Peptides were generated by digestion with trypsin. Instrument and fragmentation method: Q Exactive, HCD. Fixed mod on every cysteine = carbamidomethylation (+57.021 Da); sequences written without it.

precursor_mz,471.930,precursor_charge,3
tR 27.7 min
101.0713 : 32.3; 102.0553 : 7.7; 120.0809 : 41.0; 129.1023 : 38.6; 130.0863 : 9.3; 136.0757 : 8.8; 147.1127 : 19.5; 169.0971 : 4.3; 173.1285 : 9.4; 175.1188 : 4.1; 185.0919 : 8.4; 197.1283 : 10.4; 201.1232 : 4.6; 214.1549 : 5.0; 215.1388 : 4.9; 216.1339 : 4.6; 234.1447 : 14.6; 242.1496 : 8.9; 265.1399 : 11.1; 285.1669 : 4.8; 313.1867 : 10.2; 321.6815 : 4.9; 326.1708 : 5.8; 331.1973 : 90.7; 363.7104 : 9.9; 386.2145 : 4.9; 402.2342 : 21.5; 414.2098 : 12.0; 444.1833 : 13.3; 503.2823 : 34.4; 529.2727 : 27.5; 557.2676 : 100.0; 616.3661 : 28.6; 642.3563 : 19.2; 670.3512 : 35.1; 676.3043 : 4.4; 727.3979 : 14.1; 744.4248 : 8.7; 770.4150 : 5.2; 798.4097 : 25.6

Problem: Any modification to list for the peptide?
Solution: No, there is none to report.

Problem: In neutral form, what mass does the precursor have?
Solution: The neutral mass is 1412.768 Da, from (m/z − 1.00728) × 3.

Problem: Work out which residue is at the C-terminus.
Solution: Lysine [K].

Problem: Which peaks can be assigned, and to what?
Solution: 101.07 Q immonium, 129.10 y(1)-H2O, 130.09 y(1)-NH3, 147.11 y(1), 169.10 int(AP), 185.09 int(PS), 197.13 int(IT-H2O), 214.15 int(IQ-CO), 215.14 int(IT), 216.13 y(2)-H2O, 234.14 y(2), 242.15 int(IQ), 313.19 y(3)-H2O, 331.20 y(3), 363.71 y(7)-H2O²⁺, 402.23 y(4), 444.18 b(4), 503.28 y(5), 529.27 a(5), 557.27 b(5), 616.37 y(6), 642.36 a(6), 670.35 b(6), 727.40 y(7)-NH3, 744.42 y(7), 770.42 a(7), 798.41 b(7)

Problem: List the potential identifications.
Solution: DRDGLIQITAPSK
Certainty: 99%

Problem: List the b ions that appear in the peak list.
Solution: b4, b5, b6 and b7.

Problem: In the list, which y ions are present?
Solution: y1, y2, y3, y4, y5, y6 and y7.

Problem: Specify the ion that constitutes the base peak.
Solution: The identity of the m/z 557.2676 peak is b(5): the first 5 residues (DRDGL), charge 1+.